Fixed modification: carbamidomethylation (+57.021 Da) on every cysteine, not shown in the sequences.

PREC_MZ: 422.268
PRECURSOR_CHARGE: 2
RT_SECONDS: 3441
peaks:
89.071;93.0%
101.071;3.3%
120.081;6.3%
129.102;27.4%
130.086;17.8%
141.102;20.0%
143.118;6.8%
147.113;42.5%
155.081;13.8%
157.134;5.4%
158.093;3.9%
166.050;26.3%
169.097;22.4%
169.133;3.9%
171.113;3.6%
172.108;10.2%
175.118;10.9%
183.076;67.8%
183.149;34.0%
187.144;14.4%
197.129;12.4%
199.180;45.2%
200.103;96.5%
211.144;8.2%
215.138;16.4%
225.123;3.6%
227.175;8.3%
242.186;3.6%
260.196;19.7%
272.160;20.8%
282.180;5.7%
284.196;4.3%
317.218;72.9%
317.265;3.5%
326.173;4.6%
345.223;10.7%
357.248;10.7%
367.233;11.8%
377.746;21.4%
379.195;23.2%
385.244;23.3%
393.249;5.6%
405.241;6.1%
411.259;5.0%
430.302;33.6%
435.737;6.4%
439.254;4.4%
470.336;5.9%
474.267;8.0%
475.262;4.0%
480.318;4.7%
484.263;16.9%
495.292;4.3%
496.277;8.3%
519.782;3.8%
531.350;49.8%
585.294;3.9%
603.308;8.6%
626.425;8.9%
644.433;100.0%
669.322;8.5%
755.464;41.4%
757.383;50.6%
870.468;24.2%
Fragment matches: 644.433: y6 | 200.103: b2 | 317.218: y3 | 183.076: b2-NH3 | 531.350: y5 | 147.113: y1 | 755.464: y7-NH3 | 430.302: y4 | 129.102: y1-H2O | 385.244: int(LTIG) | 377.746: y7-H2O++ | 272.160: int(TIG) | 260.196: y2 | 130.086: y1-NH3 | 215.138: int(LT) | 187.144: int(LT-CO) | 197.129: int(LT-H2O) | 172.108: a2 | 626.425: y6-H2O | 143.118: int(IG-CO) | 284.196: int(IGL) | 242.186: y2-H2O | 171.113: int(IG) | 101.071: imm(Q)
Peptide call: AQLTIGLK
Reliability: secure
Elemental formula: C38H70N10O11
Intensity explained: 56%
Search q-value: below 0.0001
From protein: Small ribosomal subunit protein uS8 (rpsH, Q1LI51)
Residues: 58-65
Protein's organism: Cupriavidus metallidurans
Stretches of unproven order: A1-Q2

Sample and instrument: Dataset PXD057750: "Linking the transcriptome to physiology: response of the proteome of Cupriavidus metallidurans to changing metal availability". Taxonomy: Cupriavidus metallidurans CH34. Recorded for this sample: medium: Tris-buffered mineral salt medium with sodium gluconate. Peptides were generated by digestion with trypsin. The measurements used Orbitrap Exploris 480 as the mass spectrometer and HCD for fragmentation.